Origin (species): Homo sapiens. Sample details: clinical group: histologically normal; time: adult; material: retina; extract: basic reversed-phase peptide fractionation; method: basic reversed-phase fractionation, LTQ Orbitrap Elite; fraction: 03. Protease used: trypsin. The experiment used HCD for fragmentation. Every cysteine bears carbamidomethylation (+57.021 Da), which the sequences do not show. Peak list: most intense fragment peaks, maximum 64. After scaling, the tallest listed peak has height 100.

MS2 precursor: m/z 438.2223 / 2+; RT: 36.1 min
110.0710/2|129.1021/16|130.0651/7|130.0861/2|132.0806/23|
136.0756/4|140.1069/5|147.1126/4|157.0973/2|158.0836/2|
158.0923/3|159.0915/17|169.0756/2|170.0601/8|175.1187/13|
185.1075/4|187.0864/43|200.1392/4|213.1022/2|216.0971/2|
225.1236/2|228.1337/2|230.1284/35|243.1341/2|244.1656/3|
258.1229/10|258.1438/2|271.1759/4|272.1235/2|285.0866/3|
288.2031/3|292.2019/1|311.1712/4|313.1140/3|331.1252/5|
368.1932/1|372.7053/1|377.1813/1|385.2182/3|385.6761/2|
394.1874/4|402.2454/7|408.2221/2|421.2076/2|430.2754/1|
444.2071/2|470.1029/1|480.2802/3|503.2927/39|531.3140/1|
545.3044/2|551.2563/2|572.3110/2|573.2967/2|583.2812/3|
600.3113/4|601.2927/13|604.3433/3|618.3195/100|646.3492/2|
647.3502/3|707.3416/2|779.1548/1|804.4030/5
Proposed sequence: AWN(+0.98)TNLR
Assignment confidence: 99%
Not ruled out: none
Modified residues: deamidation on N3
Elemental formula: C38H58N12O12
Calculated monoisotopic mass: 874.4297 Da
Matched intensity: 60%
Bond coverage: 6 of 6
Source protein: Ammonium transporter Rh type C (RHCG, Q9UBD6)
Residues: 2-8
Species: Homo sapiens
Residues whose order the peaks leave open: none
Identified fragments:
  175.1187 y1 +R
  288.2031 y2 +L
  402.2454 y3 +N
  503.2927 y4 +T
  618.3195 y5 +N(+0.98)
  804.4030 y6 +W
  258.1229 b2 +AW
  158.0923 y1-NH3
  271.1759 y2-NH3
  385.2182 y3-NH3
  600.3113 y5-H2O
  601.2927 y5-NH3
  394.1874 y6-NH3++
  230.1284 a2
  200.1392 NL-CO internal
  216.0971 TN internal
  228.1337 NL internal
  313.1140 N(+0.98)TN-H2O internal
  331.1252 N(+0.98)TN internal
  444.2071 N(+0.98)TNL internal
  159.0915 Imm-W